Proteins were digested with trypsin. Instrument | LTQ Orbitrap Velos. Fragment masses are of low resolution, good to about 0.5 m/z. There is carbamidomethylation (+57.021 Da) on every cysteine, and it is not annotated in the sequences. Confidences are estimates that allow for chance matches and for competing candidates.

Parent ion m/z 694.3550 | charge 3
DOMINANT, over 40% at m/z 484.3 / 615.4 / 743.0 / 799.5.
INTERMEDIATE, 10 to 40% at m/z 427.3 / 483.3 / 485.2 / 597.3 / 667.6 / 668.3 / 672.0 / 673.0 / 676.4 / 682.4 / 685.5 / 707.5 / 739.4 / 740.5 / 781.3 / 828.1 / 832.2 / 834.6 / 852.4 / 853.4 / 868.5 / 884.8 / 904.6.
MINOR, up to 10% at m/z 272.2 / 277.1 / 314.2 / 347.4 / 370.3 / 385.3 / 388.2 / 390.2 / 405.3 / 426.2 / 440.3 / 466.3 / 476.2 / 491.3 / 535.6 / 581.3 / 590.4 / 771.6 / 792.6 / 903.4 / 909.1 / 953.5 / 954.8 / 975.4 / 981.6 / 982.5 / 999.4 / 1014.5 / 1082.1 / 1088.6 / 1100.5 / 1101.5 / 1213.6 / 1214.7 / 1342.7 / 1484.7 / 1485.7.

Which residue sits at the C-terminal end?
R (arginine).

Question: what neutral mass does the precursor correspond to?
2080.043 Da, found by subtracting 1.00728 from the m/z and multiplying the difference by 3.

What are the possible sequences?
GYFEELITM[Oxidation]LEAALGLER[Label:13C(6)15N(4)] (99%)

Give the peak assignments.
- y2 +ER[Label:13C(6)15N(4)], 314.2
- y3 +L, 427.3
- y4 +G, 484.3
- y5 +L, 597.3
- y6 +A, 668.3
- y8 +EA, 868.5
- y9 +L, 981.6
- y9 2+, 491.3
- y11 2+ +TM[Oxidation], 615.4
- b7, 852.4
- b8 +T, 953.5
- b9 +M[Oxidation], 1100.5
- b10 +L, 1213.6
- b12 2+ +EA, 707.5
- b13 +A, 1484.7
- b13 2+, 743.0
- b14 2+ +L, 799.5
- b15 2+ +G, 828.1
- b16 2+ +L, 884.8
- y4-H2O, 466.3
- y12 2+ or b11 2+, 672.0
- b6 or y7, 739.4
- y4 M+1, 485.2
- b7 M+1, 853.4
- b9 M+1, 1101.5
- b10 M+1, 1214.7
- b13 M+1, 1485.7

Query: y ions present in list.
y2, y3, y4, y5, y6, y8, y9 and y11.